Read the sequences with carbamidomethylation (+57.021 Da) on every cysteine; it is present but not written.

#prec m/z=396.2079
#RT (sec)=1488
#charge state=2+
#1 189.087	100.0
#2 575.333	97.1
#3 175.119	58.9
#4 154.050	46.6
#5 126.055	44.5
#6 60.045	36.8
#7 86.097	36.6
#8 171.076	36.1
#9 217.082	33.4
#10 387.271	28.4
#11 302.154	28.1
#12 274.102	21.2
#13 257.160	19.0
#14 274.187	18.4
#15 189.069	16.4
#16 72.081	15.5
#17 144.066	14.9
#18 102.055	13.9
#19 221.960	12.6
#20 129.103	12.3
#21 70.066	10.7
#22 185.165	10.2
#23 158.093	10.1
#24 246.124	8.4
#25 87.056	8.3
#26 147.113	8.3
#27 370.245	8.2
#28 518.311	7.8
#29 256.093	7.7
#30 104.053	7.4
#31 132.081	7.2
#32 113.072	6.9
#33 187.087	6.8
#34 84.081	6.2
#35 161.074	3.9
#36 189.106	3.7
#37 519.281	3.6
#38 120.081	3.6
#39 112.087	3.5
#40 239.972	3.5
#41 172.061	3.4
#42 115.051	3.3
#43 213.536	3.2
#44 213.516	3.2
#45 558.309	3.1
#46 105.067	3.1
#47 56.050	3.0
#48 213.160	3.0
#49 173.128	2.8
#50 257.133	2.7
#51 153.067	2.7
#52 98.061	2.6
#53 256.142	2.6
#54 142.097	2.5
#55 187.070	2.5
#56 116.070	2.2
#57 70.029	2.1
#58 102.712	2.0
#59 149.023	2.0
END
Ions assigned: 175.119 y1, 274.187 y2, 387.271 y3, 518.311 y4, 575.333 y5, 217.082 b2, 274.102 b3, 158.093 y1-NH3, 257.160 y2-NH3, 370.245 y3-NH3, 558.309 y5-NH3, 256.093 b3-H2O, 60.045 a1, 189.087 a2, 161.074 int(GM-CO), 185.165 int(LV-CO), 187.070 int(EG), 189.069 int(GM), 213.160 int(LV), 302.154 int(GML), 72.081 immonium V, 86.097 immonium L/I, 102.055 immonium E, 104.053 immonium M, 112.087 immonium R-NH3
Top candidate: SEGMLVR
Chance of being right: 0.98
Not ruled out: none
Molecular formula: C32H58N10O11S
Monoisotopic mass: 790.4007 Da
Error: +0.7 ppm
Bond coverage: 5 of 6
Protein match: Leucine--tRNA ligase (leuS, A0A1I7NSD5)
Residues: 228-234
Measured neutral mass: 790.401 Da

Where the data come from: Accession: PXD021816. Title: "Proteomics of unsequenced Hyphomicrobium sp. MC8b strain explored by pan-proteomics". Origin (species): Hyphomicrobium sp. MC8b. The sample: strain: MC8b; material: cells; medium: mineral minimal medium; time: exponential phase; genome: PRJEB40967. Digestion protease: trypsin. Recorded on Q Exactive HF.